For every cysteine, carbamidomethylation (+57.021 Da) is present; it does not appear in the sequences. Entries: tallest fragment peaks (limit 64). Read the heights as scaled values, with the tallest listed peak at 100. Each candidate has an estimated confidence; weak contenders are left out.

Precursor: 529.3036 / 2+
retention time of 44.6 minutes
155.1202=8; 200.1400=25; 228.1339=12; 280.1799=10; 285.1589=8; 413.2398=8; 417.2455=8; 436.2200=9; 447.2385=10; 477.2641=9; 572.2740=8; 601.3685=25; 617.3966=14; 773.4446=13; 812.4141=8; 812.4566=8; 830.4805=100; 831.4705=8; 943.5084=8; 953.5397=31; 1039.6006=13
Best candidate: NLGTALAELR - 90%
Mods: none
Theoretical neutral mass: 1056.5928 Da
Mass error: -0.1 ppm
Share of listed intensity explained: 58%
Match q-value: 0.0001
Protein: Talin-1 (Tln1, P26039)
Location: 1026-1035
Species: Mus musculus
Marked peaks:
155.1202=8 ?; 200.1400=25 a2; 228.1339=12 b2; 280.1799=10 ?; 285.1589=8 b3; 413.2398=8 ?; 417.2455=8 y3; 436.2200=9 ?; 447.2385=10 ?; 477.2641=9 ?; 572.2740=8 ?; 601.3685=25 y5; 617.3966=14 ?; 773.4446=13 y7; 812.4141=8 ?; 812.4566=8 y8-H2O; 830.4805=100 y8; 831.4705=8 ?; 943.5084=8 ?; 953.5397=31 ?; 1039.6006=13 ?

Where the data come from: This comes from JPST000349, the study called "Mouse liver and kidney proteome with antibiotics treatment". Source organism: Mus musculus. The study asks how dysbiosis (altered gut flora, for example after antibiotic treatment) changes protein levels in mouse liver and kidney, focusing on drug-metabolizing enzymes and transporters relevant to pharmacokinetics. Digestion: trypsin. Analysis was carried out on TripleTOF 5600.